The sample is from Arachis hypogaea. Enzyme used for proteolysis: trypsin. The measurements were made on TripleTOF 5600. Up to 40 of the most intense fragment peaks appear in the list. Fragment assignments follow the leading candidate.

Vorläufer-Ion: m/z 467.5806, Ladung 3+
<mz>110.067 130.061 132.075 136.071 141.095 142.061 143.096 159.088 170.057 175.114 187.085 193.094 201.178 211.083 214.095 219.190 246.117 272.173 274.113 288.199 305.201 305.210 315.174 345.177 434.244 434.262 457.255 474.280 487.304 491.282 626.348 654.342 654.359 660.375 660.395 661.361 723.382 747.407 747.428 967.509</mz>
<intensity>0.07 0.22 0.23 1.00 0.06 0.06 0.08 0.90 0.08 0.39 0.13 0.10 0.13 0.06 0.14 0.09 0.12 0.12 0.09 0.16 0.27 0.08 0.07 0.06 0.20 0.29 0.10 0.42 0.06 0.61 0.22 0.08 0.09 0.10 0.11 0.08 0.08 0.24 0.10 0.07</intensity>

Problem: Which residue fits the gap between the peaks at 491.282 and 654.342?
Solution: The step is 163.060; tyrosine (Y) has residue mass 163.063 and matches it.

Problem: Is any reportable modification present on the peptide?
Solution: Yes. To report: an iTRAQ 8-plex tag on the N-terminus.

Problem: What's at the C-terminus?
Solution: That is arginine (R).

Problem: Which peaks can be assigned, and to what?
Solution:
* 288.20 = y2 +IR
* 474.28 = y3 +W
* 660.38 = y4 +W
* 747.41 = y5 +S
* 434.26 = b1 +[iTRAQ8plex]-E
* 491.28 = b2 +G
* 654.34 = b3 +Y
* 457.26 = y3-NH3
* 626.35 = a3

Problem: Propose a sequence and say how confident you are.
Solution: [iTRAQ8plex]-EGYSWWIR, fairly high

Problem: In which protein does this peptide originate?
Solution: 4-alpha-glucanotransferase (Ahy_A10g048682, A0A445B5M7), residues 351 to 358 (shared; other genes: 2).